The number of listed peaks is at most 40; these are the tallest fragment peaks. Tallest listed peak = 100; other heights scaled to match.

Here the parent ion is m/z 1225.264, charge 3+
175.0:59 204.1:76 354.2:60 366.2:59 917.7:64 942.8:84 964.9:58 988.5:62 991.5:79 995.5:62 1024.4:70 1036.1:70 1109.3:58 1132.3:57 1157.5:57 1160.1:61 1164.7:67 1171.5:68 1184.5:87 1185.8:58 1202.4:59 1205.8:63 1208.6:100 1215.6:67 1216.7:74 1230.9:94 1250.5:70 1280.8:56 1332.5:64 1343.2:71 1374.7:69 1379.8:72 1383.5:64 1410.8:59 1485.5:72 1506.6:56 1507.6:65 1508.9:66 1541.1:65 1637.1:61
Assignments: nothing assigned
First choice: none found
Observed mass: 3672.770 Da

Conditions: The sample originates from Homo sapiens. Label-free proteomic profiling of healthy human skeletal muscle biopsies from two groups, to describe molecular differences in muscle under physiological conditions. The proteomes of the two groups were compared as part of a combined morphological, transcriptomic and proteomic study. Recorded for this sample: material: skeletal muscle biopsy; clinical group: healthy (no neuromuscular disorder); extract: whole tissue protein lysate, tryptic digest. The protein sample was treated with trypsin for digestion. Measured on Orbitrap Fusion Lumos (HCD). Fragment masses are of low resolution, good to about 0.5 m/z.